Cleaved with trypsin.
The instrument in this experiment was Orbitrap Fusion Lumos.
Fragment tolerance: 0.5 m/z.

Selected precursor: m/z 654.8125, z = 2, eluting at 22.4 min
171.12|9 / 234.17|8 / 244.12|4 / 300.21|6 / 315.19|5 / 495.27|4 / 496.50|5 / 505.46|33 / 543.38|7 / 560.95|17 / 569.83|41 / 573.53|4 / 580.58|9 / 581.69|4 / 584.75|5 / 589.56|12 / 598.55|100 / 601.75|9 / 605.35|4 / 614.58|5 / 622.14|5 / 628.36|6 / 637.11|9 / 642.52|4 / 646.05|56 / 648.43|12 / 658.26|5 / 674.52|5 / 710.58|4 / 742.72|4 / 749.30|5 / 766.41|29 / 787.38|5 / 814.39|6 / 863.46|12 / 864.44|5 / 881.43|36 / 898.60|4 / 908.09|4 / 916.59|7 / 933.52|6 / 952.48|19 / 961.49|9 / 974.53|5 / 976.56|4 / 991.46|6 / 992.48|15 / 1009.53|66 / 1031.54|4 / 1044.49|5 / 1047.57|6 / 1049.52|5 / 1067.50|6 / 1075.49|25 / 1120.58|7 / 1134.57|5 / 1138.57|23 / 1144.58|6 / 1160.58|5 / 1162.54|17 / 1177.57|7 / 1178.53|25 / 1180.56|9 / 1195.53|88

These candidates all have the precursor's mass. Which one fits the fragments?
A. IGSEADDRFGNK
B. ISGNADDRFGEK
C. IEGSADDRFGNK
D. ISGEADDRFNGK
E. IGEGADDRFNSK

Option E: IGEGADDRFNSK. Matched fragment ions of the b and y series: 10 for A, 5 for B, 10 for C, 7 for D and 20 for E.

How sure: 99%
Peak annotations: 234.17: y2 | 495.27: y4 | 766.41: y6 | 881.43: y7 | 952.48: y8 | 1009.53: y9 | 505.46: y9^2 | 1138.57: y10 | 569.83: y10^2 | 1195.53: y11 | 598.55: y11^2 | 171.12: b2 | 300.21: b3 | 543.38: b6 | 658.26: b7 | 814.39: b8 | 961.49: b9 | 1075.49: b10 | 1162.54: b11 | 749.30: y6-17 | 863.46: y7-18 | 991.46: y9-18 | 992.48: y9-17 | 1120.58: y10-18 | 560.95: y10-18^2 | 1177.57: y11-18 | 1178.53: y11-17 | 589.56: y11-18^2 | 1144.58: b11-18 | 933.52: a9 | 1047.57: a10 | 1134.57: a11 | 646.05: precursor-18^2